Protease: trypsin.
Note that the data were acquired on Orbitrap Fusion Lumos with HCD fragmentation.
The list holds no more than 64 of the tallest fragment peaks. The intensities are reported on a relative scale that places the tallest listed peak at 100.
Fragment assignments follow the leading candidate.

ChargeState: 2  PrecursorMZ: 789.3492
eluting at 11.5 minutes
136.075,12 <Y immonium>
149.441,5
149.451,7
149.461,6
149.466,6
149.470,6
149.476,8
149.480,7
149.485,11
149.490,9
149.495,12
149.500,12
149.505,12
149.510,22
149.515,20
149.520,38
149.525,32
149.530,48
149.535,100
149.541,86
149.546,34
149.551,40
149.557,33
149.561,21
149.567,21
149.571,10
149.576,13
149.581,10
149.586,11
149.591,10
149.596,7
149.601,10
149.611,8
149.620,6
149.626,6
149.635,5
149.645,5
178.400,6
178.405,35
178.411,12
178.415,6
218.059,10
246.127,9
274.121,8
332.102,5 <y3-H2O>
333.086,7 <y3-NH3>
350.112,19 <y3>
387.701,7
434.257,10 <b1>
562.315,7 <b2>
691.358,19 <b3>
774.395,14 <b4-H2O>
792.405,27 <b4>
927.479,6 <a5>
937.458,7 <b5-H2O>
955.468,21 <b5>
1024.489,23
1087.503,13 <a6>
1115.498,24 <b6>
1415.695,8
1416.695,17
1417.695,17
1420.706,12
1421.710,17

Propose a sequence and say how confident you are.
{"[TMTpro]-EQETYC[Carbamidomethyl]IC[Carbamidomethyl]GN": "99%"}

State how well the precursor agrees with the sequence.
We calculate m/z 789.3484, so the error is +1.0 ppm.

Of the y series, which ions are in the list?
y3.

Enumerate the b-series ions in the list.
b1, b2, b3, b4, b5 and b6.

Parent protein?
Alpha-2-macroglobulin (A2M, Q7SIH1, Bos taurus), residues 843 to 852.